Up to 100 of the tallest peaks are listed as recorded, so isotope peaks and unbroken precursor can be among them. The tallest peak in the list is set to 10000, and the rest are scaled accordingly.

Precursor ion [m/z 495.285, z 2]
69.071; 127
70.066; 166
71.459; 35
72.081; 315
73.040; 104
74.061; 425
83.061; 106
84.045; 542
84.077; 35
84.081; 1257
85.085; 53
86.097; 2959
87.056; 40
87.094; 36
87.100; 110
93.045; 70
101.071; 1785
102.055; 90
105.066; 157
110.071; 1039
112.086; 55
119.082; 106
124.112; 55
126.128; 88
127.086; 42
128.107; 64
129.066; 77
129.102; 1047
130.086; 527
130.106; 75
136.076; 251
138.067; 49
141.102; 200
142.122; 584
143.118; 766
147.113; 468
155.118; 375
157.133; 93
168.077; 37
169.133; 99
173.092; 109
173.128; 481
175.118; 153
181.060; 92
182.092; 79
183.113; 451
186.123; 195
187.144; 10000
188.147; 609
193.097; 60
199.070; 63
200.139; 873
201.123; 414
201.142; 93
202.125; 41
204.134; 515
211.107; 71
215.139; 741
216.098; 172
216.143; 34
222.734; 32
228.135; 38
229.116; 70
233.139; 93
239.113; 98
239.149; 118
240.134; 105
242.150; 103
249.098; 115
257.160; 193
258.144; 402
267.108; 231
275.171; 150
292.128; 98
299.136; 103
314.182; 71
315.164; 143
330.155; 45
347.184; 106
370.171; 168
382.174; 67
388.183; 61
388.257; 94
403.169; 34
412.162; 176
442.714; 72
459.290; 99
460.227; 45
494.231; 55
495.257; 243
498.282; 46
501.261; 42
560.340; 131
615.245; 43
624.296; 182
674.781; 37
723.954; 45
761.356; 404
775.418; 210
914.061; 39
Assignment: TISQTAIQK
Probability: 99%
Calculated monoisotopic mass: 988.5553 Da
Explained intensity: 68%
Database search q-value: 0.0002
Precursor neutral mass: 988.555 Da
Stretches of unproven order: T1-I2, S3-Q4
Fragment assignments: 74.061: a1, 84.045: imm(Q-NH3), 84.081: imm(K-NH3), 85.085: imm(K-NH3) isotope, 86.097: imm(L/I), 87.100: imm(L/I) isotope, 101.071: imm(Q), 129.102: y1-H2O, 130.086: y1-NH3, 130.106: y1-H2O isotope, 147.113: y1, 173.092: int(TA), 173.128: int(IS-CO), 183.113: int(IS-H2O), 187.144: a2, 188.147: a2 isotope, 201.123: int(IS), 202.125: int(IS) isotope, 215.139: b2, 216.098: int(SQ), 216.143: b2 isotope, 242.150: int(IQ), 257.160: y2-H2O, 258.144: y2-NH3, 275.171: y2, 388.183: int(SQTA), 388.257: y3, 459.290: y4, 560.340: y5
Another precursor seems to contribute: NIHEYQGK [z=2] - 204.134: y2, 228.135: b2, 494.231: b4, 495.257: y4, 624.296: y5, 761.356: y6

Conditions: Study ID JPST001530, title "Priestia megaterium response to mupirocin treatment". The specimen is from Priestia megaterium NBRC 15308 = ATCC 14581. The study examines the expression of two isoleucyl-tRNA synthetase genes (ileS1, constitutive; ileS2, stress-induced and conferring mupirocin resistance) in Priestia megaterium. Cells were grown under control conditions and with mupirocin, and their proteomes were analysed. Experimental condition: strain: NBRC 15308 (ATCC 14581). The enzyme used for digestion was trypsin. Instrument | Q Exactive.